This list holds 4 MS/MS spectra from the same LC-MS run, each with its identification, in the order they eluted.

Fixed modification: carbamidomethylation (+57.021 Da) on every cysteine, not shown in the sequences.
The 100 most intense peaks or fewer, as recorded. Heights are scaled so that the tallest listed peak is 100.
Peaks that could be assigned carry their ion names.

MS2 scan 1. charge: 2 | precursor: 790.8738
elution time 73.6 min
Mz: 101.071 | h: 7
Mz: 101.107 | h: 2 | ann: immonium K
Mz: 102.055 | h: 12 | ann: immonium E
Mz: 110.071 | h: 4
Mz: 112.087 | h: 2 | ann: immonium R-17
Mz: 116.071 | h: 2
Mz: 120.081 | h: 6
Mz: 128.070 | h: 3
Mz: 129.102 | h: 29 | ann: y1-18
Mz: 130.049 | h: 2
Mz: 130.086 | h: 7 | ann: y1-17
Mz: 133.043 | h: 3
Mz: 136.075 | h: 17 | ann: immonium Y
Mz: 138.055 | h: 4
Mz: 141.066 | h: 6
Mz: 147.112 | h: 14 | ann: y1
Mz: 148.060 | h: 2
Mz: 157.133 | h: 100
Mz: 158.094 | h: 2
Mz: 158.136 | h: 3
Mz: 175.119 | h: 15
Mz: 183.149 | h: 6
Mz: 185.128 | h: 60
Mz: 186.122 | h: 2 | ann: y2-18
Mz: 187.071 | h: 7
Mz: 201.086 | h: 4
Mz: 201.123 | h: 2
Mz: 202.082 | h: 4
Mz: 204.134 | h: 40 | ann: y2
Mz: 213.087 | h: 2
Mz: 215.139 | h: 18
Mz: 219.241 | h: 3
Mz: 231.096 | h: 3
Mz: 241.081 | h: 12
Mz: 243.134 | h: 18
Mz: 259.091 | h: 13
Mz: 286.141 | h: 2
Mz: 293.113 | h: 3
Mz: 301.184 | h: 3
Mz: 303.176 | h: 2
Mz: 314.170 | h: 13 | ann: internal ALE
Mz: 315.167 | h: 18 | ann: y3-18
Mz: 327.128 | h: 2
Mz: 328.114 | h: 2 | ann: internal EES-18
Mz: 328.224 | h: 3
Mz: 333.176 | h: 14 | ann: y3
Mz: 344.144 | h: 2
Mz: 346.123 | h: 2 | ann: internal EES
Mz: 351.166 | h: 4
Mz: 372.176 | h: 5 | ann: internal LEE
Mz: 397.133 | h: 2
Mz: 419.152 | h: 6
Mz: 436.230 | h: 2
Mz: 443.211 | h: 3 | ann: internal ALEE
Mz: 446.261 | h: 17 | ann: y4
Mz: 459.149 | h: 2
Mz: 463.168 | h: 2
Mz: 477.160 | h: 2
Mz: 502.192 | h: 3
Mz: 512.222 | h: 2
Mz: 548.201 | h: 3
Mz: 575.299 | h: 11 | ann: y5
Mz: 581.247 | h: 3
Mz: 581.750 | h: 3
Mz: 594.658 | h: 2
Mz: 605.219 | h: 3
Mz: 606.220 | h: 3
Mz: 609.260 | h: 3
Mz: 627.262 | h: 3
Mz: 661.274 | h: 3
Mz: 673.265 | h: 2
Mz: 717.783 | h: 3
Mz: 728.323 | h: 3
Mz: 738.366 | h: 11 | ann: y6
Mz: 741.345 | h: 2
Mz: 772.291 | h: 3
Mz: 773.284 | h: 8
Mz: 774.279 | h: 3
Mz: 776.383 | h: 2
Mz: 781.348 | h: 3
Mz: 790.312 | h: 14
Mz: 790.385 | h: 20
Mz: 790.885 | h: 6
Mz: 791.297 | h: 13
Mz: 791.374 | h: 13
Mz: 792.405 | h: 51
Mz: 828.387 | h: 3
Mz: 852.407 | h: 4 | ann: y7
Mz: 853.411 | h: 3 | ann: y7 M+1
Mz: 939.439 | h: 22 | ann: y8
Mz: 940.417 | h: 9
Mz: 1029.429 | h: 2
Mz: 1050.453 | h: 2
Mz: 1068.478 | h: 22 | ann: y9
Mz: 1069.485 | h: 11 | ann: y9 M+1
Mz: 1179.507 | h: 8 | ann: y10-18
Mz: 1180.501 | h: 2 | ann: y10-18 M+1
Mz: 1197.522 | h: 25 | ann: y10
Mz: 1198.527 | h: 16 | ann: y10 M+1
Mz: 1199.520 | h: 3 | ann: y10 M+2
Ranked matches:
#1 (carb)-RALEESNYELEGK (confidence 0.90)

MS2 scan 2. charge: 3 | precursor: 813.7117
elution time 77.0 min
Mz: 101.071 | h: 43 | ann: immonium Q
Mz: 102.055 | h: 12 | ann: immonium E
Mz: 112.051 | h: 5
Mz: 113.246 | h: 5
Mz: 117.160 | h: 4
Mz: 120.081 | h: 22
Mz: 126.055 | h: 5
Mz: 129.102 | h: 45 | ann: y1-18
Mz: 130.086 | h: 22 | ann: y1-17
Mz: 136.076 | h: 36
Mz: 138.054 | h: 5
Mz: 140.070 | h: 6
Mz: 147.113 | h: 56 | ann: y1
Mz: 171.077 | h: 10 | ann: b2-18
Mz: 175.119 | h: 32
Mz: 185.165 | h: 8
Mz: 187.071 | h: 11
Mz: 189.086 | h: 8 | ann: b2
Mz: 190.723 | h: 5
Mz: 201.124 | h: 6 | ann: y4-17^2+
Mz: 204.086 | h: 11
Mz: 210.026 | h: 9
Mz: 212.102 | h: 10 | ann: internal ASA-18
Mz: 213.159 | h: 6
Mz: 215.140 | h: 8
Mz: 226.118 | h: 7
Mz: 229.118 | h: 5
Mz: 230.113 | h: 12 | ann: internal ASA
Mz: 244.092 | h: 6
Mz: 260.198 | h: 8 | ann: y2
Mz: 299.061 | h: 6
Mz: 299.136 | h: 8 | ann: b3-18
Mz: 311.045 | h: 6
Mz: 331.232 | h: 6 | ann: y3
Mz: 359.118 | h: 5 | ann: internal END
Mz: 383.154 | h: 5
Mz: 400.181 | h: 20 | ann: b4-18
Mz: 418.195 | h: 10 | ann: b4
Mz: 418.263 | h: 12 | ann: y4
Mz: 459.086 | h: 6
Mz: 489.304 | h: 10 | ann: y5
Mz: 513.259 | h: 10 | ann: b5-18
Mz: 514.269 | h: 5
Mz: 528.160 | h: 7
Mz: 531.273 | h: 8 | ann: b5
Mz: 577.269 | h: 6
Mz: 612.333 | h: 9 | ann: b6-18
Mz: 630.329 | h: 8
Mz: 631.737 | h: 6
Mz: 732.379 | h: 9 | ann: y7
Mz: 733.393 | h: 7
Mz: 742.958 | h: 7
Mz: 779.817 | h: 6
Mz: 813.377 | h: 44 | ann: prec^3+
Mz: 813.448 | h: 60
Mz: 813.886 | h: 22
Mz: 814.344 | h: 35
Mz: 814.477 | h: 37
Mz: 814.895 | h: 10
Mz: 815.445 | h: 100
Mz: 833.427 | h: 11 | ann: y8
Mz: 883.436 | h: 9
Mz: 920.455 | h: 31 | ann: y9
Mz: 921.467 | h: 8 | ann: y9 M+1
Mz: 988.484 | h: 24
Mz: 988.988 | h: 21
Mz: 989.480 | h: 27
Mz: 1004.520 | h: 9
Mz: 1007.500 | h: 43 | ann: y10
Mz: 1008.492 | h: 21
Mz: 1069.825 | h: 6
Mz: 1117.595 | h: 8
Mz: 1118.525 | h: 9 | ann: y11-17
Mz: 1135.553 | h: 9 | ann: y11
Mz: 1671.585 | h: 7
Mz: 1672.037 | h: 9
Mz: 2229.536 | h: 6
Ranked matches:
#1 STQTLVEGENDEQSSTDQASAIK isolated at M+1 (confidence 0.90)

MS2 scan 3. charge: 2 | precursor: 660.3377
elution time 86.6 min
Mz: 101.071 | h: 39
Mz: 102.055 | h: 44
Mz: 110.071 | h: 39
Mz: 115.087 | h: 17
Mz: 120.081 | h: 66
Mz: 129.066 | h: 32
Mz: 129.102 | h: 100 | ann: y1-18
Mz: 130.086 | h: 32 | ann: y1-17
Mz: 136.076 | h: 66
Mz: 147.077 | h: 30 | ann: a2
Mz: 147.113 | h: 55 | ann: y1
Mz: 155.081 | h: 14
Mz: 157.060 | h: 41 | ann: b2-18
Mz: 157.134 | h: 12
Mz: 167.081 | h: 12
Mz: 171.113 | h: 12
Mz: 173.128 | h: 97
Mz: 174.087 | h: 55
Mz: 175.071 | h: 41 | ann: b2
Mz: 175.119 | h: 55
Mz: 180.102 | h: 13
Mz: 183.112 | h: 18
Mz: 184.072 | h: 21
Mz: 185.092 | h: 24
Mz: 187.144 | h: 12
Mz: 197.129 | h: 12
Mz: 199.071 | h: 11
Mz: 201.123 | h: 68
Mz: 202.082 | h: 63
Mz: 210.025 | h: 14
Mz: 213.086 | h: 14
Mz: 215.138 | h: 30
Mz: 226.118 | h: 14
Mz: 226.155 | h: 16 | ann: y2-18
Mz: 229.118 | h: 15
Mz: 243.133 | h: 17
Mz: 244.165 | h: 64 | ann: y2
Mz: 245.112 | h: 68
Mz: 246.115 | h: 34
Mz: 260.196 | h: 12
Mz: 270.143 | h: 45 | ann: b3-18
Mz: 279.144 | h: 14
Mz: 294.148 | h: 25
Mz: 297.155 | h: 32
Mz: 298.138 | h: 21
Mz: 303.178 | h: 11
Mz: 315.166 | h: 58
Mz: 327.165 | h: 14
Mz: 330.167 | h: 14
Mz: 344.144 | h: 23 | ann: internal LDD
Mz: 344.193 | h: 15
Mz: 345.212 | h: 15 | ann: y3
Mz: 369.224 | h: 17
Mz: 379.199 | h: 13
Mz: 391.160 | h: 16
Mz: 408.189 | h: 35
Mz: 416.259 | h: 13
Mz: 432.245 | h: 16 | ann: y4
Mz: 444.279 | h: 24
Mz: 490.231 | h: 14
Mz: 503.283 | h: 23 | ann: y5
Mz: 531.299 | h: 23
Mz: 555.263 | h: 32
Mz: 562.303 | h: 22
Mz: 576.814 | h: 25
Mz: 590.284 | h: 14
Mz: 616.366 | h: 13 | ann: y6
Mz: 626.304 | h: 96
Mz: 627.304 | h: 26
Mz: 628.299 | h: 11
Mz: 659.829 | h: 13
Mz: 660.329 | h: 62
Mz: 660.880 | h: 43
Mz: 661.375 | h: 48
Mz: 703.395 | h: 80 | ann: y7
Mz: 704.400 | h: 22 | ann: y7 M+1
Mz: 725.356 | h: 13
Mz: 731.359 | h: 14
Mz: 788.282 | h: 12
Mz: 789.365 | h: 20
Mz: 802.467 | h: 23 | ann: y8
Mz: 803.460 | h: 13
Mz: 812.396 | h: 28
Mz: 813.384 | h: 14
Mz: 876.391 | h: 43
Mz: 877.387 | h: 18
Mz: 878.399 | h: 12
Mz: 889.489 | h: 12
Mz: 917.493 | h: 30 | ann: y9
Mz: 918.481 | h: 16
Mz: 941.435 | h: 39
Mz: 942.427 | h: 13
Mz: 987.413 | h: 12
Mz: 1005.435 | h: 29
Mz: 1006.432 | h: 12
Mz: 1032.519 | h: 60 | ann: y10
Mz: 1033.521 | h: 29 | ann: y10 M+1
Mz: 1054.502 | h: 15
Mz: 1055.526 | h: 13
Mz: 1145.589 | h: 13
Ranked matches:
#1 SSLDDVSLASTPK (confidence 0.99)

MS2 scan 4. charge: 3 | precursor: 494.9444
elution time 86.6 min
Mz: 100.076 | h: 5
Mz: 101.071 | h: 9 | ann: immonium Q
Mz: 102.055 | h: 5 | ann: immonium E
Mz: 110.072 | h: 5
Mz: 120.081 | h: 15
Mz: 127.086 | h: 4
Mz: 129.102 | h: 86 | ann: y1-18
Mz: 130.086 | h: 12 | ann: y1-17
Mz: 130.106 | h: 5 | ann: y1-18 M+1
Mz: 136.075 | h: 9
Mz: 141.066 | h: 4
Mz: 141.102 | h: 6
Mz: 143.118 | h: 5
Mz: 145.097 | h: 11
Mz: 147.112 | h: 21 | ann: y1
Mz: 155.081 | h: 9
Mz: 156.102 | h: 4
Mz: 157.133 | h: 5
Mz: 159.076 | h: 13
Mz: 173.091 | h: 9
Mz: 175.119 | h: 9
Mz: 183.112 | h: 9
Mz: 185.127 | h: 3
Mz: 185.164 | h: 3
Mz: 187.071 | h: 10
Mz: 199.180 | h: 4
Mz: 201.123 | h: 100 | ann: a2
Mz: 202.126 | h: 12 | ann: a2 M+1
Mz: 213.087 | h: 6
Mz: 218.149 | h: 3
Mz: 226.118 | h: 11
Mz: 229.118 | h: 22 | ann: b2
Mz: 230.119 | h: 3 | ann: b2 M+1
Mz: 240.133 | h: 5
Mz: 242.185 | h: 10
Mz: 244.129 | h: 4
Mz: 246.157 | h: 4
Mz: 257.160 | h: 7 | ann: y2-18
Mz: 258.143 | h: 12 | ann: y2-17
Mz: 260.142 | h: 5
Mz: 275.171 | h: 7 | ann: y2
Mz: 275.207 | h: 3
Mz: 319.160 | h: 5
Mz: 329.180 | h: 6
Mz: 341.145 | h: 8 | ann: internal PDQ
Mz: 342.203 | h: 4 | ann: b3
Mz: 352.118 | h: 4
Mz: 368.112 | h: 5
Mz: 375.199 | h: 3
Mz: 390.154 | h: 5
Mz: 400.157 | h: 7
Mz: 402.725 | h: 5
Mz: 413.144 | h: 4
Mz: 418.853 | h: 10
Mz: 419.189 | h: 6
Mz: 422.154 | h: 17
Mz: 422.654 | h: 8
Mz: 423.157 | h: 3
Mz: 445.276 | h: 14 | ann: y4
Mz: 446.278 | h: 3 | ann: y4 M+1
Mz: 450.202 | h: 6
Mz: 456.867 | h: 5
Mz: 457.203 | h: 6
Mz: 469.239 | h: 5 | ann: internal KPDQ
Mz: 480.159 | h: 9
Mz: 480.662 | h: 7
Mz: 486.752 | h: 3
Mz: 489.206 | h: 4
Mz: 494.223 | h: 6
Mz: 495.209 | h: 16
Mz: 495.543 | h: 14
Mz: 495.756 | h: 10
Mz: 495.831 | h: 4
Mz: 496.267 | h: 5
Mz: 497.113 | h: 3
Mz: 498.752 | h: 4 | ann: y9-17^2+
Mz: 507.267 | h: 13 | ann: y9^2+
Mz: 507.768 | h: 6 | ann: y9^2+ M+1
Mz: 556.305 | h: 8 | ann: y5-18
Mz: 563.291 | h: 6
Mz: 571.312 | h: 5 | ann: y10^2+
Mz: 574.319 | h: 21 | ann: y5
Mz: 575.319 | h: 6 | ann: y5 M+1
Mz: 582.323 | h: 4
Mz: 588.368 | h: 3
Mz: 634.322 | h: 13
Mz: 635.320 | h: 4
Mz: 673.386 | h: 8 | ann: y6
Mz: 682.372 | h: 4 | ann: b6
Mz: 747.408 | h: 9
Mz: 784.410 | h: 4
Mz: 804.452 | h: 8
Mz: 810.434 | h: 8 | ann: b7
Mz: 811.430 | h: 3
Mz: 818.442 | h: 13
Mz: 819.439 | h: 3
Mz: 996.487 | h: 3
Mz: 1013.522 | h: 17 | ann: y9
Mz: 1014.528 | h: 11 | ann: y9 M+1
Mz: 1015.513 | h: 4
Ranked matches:
#1 DLLKPDQVEGIQK (confidence 0.99)

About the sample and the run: The sample comes from Homo sapiens. Sample details: strain: primary erythroid progenitor (CFU-E) cells; material: whole cell lysate; clinical group: healthy donor; treatment: unstimulated, growth factor deprived; method: label-free LC-MS/MS, Q Exactive. The technique used to fragment the peptides was HCD.